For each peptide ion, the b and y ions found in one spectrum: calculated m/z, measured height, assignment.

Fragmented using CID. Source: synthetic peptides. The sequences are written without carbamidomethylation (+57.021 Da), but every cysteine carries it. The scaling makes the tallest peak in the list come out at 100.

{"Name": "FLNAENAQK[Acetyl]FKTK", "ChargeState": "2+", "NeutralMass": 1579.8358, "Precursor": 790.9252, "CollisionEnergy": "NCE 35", "peak_list": [[248.160,11,"y2"],[261.160,5,"b2"],[375.203,15,"b3"],[376.255,14,"y3"],[411.248,4,"y6++"],[446.240,10,"b4"],[503.788,4,"y8++"],[523.324,24,"y4"],[529.767,2,"b9++"],[568.309,5,"y9++"],[575.282,9,"b5"],[603.828,15,"y10++"],[660.849,100,"y11++"],[667.349,3,"b11++"],[689.325,4,"b6"],[693.429,29,"y5"],[717.872,22,"b12++"],[760.362,7,"b7"],[821.488,23,"y6"],[888.421,6,"b8"],[892.525,31,"y7"],[1006.568,76,"y8"],[1058.526,11,"b9"],[1135.611,46,"y9"],[1205.595,12,"b10"],[1206.648,36,"y10"],[1320.691,19,"y11"],[1333.690,10,"b11"],[1433.775,2,"y12"],[1434.738,15,"b12"]]}

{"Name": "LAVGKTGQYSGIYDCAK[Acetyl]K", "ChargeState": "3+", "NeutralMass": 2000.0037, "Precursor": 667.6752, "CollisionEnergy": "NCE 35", "peak_list": [[284.197,3,"b3"],[317.218,6,"y2"],[341.218,1,"b4"],[388.255,4,"y3"],[413.692,23,"y6++"],[459.756,3,"b9++"],[469.313,6,"b5"],[470.234,9,"y7++"],[498.745,8,"y8++"],[503.272,5,"b10++"],[531.783,19,"b11++"],[542.261,8,"y9++"],[548.286,19,"y4"],[570.361,3,"b6"],[588.325,23,"b12++"],[623.792,6,"y10++"],[627.382,1,"b7"],[663.313,4,"y5"],[716.332,1,"y12++"],[727.370,6,"b14++"],[755.441,6,"b8"],[766.856,3,"y13++"],[807.385,4,"b15++"],[826.376,88,"y6"],[830.904,3,"y14++"],[842.904,4,"b16++"],[859.414,37,"y15++"],[908.949,100,"y16++"],[918.504,12,"b9"],[927.956,78,"b17++"],[939.460,7,"y7"],[944.467,9,"y17++"],[996.482,15,"y8"],[1005.536,6,"b10"],[1062.558,14,"b11"],[1083.514,4,"y9"],[1175.642,9,"b12"]]}

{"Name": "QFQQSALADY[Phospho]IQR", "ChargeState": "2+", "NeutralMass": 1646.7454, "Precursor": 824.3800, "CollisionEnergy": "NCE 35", "peak_list": [[276.134,2,"b2"],[303.178,8,"y2"],[404.193,8,"b3"],[416.262,15,"y3"],[479.723,2,"y7++"],[515.242,18,"y8++"],[532.251,6,"b4"],[558.758,1,"y9++"],[619.283,7,"b5"],[622.787,12,"y10++"],[659.291,29,"y4"],[686.816,12,"y11++"],[690.321,12,"b6"],[760.351,28,"y12++"],[774.318,75,"y5"],[803.405,19,"b7"],[845.355,100,"y6"],[874.442,6,"b8"],[958.439,58,"y7"],[989.469,10,"b9"],[1029.476,33,"y8"],[1116.509,45,"y9"],[1232.498,4,"b10"],[1244.567,4,"y10"],[1345.582,2,"b11"],[1372.626,3,"y11"],[1473.641,4,"b12"]]}

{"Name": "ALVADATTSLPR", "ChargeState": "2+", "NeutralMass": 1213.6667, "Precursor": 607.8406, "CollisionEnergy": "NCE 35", "peak_list": [[175.119,2,"y1"],[185.128,7,"b2"],[272.172,100,"y2"],[284.197,23,"b3"],[355.234,16,"b4"],[385.256,66,"y3"],[466.246,2,"y9++"],[470.261,16,"b5"],[472.288,44,"y4"],[515.780,61,"y10++"],[541.298,27,"b6"],[572.322,3,"y11++"],[573.336,43,"y5"],[642.346,20,"b7"],[674.383,55,"y6"],[743.393,17,"b8"],[745.420,33,"y7"],[830.425,33,"b9"],[860.447,60,"y8"],[931.484,75,"y9"],[943.509,51,"b10"],[1030.553,22,"y10"],[1040.562,2,"b11"]]}

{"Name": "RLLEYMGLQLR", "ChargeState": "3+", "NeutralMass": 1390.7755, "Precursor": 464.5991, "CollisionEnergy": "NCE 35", "peak_list": [[135.600,2,"b2++"],[175.119,3,"y1"],[208.634,2,"y3++"],[256.663,1,"b4++"],[265.176,5,"y4++"],[288.203,16,"y2"],[293.687,22,"y5++"],[338.195,6,"b5++"],[359.207,23,"y6++"],[383.277,2,"b3"],[403.715,33,"b6++"],[416.262,44,"y3"],[432.226,28,"b7++"],[440.739,11,"y7++"],[488.768,19,"b8++"],[512.319,13,"b4"],[529.346,16,"y4"],[552.797,13,"b9++"],[561.802,1,"y9++"],[586.367,100,"y5"],[609.339,9,"b10++"],[675.382,78,"b5"],[717.408,7,"y6"],[806.423,16,"b6"],[863.444,10,"b7"]]}

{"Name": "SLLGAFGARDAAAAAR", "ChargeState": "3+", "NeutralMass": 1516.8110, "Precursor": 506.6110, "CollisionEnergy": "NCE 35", "peak_list": [[201.123,10,"b2"],[314.207,5,"b3"],[317.193,3,"y3"],[388.230,5,"y4"],[437.251,5,"b9++"],[442.266,3,"b5"],[459.267,6,"y5"],[465.249,8,"y10++"],[494.764,4,"b10++"],[530.305,9,"y6"],[538.783,8,"y11++"],[565.801,5,"b12++"],[574.302,4,"y12++"],[589.334,1,"b6"],[601.320,4,"b13++"],[602.813,27,"y13++"],[636.838,2,"b14++"],[645.331,3,"y7"],[646.356,1,"b7"],[659.355,100,"y14++"]]}

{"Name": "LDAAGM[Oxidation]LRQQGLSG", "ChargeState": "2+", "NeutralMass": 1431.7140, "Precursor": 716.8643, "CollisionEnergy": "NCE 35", "peak_list": [[229.118,2,"b2"],[276.155,1,"y3"],[300.155,4,"b3"],[333.177,2,"y4"],[371.193,2,"b4"],[428.214,2,"b5"],[461.235,5,"y5"],[486.750,5,"b9++"],[531.772,5,"y10++"],[550.779,7,"b10++"],[567.290,7,"y11++"],[575.249,5,"b6"],[579.290,41,"b11++"],[589.294,7,"y6"],[602.809,18,"y12++"],[635.832,100,"b12++"],[660.322,3,"y13++"],[679.348,45,"b13++"],[688.333,10,"b7"],[745.395,20,"y7"],[844.435,14,"b8"],[858.479,14,"y8"],[972.493,16,"b9"],[1005.515,5,"y9"],[1062.536,16,"y10"],[1100.552,22,"b10"],[1133.573,4,"y11"],[1157.573,9,"b11"],[1204.610,2,"y12"],[1270.657,2,"b12"]]}